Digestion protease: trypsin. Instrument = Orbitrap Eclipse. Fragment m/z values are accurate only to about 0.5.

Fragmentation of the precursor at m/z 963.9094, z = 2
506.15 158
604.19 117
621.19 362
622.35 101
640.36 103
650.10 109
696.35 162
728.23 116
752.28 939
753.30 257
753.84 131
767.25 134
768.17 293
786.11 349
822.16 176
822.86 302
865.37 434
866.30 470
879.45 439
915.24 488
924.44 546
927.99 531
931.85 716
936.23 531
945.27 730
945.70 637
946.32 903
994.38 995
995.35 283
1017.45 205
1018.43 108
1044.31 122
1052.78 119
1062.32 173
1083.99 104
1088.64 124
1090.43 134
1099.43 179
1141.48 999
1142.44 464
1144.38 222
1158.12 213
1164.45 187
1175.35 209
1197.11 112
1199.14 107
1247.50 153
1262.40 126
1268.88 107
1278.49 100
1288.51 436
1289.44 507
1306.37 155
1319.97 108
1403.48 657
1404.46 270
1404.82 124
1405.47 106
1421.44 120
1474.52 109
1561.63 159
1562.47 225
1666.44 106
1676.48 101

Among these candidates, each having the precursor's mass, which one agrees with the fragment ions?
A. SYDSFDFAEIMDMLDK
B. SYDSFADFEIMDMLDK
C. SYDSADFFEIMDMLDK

Answer: C

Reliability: high
Identified fragments: y4 or b5-H2O 506.15; y5-NH3 604.19; y5 621.19; y5 M+1 622.35; y6 752.28; y6 M+1 753.30; b7-H2O 768.17; b7 786.11; y7 865.37; b8-H2O 915.24; y8 994.38; y8 M+1 995.35; b9-H2O 1044.31; b9 1062.32; y9 1141.48; y9 M+1 1142.44; b10 1175.35; a11 1278.49; y10 1288.51; b11 1306.37; y11 1403.48; y11 M+1 1404.46; b12 1421.44; y12 1474.52; y13 1561.63